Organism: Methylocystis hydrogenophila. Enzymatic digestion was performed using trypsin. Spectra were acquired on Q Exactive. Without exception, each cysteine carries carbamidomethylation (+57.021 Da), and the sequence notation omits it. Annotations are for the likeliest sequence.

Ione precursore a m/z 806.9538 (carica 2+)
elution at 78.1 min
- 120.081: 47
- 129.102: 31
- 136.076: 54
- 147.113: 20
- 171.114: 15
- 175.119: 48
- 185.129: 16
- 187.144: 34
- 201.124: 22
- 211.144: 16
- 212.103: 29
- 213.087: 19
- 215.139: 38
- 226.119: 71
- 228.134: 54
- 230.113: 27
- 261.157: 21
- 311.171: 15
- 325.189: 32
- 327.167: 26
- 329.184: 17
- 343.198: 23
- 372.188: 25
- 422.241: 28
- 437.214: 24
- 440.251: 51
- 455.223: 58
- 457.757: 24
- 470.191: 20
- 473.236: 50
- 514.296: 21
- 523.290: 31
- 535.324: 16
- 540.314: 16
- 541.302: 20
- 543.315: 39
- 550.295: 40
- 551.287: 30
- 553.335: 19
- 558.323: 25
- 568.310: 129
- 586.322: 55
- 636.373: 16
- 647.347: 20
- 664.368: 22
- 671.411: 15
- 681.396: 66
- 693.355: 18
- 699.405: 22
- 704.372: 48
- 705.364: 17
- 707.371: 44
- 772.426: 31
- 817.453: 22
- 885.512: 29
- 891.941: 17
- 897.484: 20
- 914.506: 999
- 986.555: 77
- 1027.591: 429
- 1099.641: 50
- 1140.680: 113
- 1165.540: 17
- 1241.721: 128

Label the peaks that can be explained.
internal-LG at 171.11 | y(1) at 175.12 | internal-AL at 185.13 | internal-TI-CO at 187.14 | internal-IP at 211.14 | internal-QT-H2O at 212.10 | internal-TI at 215.14 | b(3)-H2O at 226.12 | internal-VQ at 228.13 | internal-QT at 230.11 | internal-VQT-H2O at 311.17 | internal-PLGG at 325.19 | internal-VQT at 329.18 | internal-QTI at 343.20 | b(4) at 372.19 | b(5)-H2O at 455.22 | y(10)++ at 457.76 | b(5) at 473.24 | y(11)++ at 514.30 | a(6) at 558.32 | b(6)-H2O at 568.31 | b(6) at 586.32 | y(7) at 647.35 | a(7) at 671.41 | b(7)-H2O at 681.40 | b(7) at 699.41 | y(8) at 704.37 | y(9) at 817.45 | y(10)-NH3 at 897.48 | y(10) at 914.51 | y(11) at 1027.59 | y(12) at 1140.68 | y(13) at 1241.72

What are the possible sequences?
GSVQTIIPLGGSSGALR
Estimated confidence: near certain, 99%

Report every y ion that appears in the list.
y1, y7, y8, y9, y10, y11, y12 and y13.